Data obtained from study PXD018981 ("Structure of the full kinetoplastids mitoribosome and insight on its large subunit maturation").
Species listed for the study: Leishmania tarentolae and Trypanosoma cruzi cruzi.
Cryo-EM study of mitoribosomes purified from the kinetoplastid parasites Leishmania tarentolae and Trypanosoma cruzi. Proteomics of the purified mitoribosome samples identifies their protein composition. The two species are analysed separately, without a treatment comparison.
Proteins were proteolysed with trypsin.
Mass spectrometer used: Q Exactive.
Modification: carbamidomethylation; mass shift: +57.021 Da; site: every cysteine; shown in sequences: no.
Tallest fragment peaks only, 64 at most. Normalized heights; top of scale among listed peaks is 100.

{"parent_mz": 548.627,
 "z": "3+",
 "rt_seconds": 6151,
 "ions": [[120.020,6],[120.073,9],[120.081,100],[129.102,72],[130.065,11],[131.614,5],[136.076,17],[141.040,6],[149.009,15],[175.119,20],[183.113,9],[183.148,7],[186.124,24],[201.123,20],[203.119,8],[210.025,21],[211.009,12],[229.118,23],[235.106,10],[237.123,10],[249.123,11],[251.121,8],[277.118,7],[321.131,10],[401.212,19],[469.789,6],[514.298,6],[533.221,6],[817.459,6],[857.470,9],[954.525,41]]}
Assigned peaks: 175.119: y_1, 401.212: y_3, 514.298: y_4, 857.470: y_7, 954.525: y_8, 229.118: b_2, 201.123: a_2, 186.124: int(GK), 249.123: int(FE-CO), 277.118: int(FE), 120.081: imm. F
Best candidate: LDFEGKPLTELPER [fairly high, 90%]
Modifications: none; Molecular formula: C74H118N18O24; Calculated mass: 1642.8566 Da; Backbone bonds with an ion: 6 of 13; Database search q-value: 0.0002; Source protein: Uncharacterized protein (LtaPh_3662100, A0A640KXH3); Location: 147-160; Organism: Leishmania tarentolae; Precursor neutral mass: 1642.859 Da